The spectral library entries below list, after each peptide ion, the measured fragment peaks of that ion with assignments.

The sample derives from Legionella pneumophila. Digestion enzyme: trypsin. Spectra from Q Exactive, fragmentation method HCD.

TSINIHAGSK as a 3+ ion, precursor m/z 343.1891
110.072 29 imm(H)
115.087 5
116.071 19
129.102 22 y1-H2O
130.086 10 y1-NH3
136.076 6
143.082 17
147.113 11 y1
155.118 6
161.092 43 a2
171.076 4 b2-H2O
173.129 100 internal SI-CO
175.119 5
183.113 11 internal SI-H2O
187.144 13
189.087 18 b2
200.139 19 internal IN-CO
201.123 15 internal SI
209.103 9 internal HA
211.108 5
228.134 19 internal IN
234.145 5 y2
288.962 8
291.166 13 y3
302.363 13
311.669 5
315.166 9 internal SIN
347.183 5
362.203 31 y4
363.698 11 y7 2+
365.193 11 internal NIH
420.240 6 y8 2+
436.231 7 internal NIHA
481.252 8 y5-H2O
499.263 45 y5
612.347 24 y6
708.379 6 y7-H2O
709.362 6 y7-NH3
726.390 56 y7
737.358 9
Match confidence: 0.99

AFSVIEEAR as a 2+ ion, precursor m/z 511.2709
101.071 6
110.072 13
120.081 100 imm(F)
129.066 6
129.102 14
136.076 22
141.102 5
159.077 8
159.113 17 internal SV-CO
165.055 7
166.086 7
169.134 12
175.119 17 y1
182.081 18
185.165 6
187.072 6
187.108 14 internal SV
191.118 91 a2
197.129 12
201.123 6
215.139 13 internal IE-CO
219.113 37 b2
243.134 9 internal IE
244.166 6
246.156 18 y2
253.119 8
288.134 27 b3-H2O
288.203 10
302.360 21
302.371 6
306.145 13 b3
375.198 12 y3
387.203 7 b4-H2O
504.241 29 y4
617.326 69 y5
632.336 7
716.394 19 y6
779.404 14
803.426 100 y7
826.504 6
Match confidence: 0.99

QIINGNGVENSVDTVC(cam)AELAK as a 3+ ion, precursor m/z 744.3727
102.055 18 imm(E)
120.081 15
129.102 19 y1-H2O
136.076 24
147.113 21 y1
157.134 12 internal LA-CO
185.129 17 internal LA
197.129 22
201.124 13 y2-NH3
202.083 13 internal NS
213.432 33
214.155 35 a2
215.139 13
218.150 21 y2
228.134 16 internal IN
242.150 33 b2
244.093 14 internal EN
256.166 14
263.139 59
302.361 23
313.114 13
331.234 19 y3
355.234 13 b3
359.192 15
361.117 16 internal C(cam)AE
460.276 13 y4
531.314 16 y5
554.773 14
680.335 15 b7-NH3
691.345 65 y6
697.363 14 b7
778.422 14 b8-H2O
790.413 27 y7
796.431 12 b8
891.461 31 y8
988.478 14 y9-H2O
1006.488 100 y9
1105.556 23 y10
1108.536 13 b11-H2O
1227.528 13
Match confidence: 0.99

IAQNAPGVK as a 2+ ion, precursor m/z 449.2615
101.071 33 imm(Q)
110.072 14
129.102 31 y1-H2O
130.086 10 y1-NH3
136.076 28
147.113 26 y1
157.134 86 a2
175.119 14
181.097 9
183.077 10
185.129 49 b2
187.144 22
200.103 13 internal AQ
212.626 21
215.139 48
221.129 13
226.119 9 internal APG
243.134 17
249.160 9
254.150 9 internal PGV
301.187 26
302.362 19
303.203 13 y3
304.161 31
328.174 20
345.213 9
348.195 22
355.161 21
357.662 12
393.180 16
400.255 100 y4
471.293 25 y5
520.237 15
585.336 59 y6
655.341 45
695.383 11
696.367 41 y7-NH3
713.395 53 y7
714.317 17
784.432 92 y8
Match confidence: 0.99